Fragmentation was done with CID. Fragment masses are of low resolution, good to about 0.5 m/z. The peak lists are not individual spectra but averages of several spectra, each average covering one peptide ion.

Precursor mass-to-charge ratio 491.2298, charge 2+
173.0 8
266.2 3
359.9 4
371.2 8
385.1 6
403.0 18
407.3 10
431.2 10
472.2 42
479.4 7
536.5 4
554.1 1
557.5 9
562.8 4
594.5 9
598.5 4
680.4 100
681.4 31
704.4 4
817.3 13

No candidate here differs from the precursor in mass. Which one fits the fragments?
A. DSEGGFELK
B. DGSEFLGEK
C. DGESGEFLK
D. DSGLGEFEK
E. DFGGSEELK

Option C, DGESGEFLK.

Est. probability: 0.99
Peaks accounted for: 680.4 y6; 681.4 y6 M+1; 817.3 b8-18; 407.3 y3; 371.2 b4-18; 173.0 b2; 536.5 y4; 704.4 b7-18